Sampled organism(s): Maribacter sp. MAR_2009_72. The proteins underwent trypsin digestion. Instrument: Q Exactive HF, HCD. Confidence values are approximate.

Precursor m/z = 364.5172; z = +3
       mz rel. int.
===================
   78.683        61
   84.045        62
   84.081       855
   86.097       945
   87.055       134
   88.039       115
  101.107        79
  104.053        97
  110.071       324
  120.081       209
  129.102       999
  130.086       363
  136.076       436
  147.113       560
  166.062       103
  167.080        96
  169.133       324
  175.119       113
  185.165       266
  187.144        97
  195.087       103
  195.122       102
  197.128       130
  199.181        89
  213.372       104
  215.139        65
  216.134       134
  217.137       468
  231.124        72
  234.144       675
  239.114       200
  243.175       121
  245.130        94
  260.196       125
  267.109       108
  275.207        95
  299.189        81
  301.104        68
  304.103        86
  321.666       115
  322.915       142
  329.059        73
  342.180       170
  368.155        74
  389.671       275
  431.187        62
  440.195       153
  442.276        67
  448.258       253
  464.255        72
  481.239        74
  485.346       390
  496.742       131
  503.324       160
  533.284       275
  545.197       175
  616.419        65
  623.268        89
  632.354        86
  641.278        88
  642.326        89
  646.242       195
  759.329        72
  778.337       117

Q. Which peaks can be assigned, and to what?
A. imm. E-H2O 84.045; imm. K-NH3 84.081; imm. L/I 86.097; imm. D 88.039; imm. K 101.107; imm. H 110.071; y1-H2O+ 129.102; y1-NH3+ 130.086; imm. Y 136.076; y1+ 147.113; a2+ 185.165; y2-H2O+ 216.134; y2+ 234.144; internal THE 368.155; y6++ 389.671; y7-H2O++ 431.187; y7++ 440.195; internal LTHE 481.239; y8++ 496.742; internal HEYD 545.197; y5-H2O+ 623.268; y5+ 641.278; y6+ 778.337

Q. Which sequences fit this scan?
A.
#1 VLTHEYDSK | 99%

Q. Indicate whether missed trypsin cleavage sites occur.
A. Count: 0.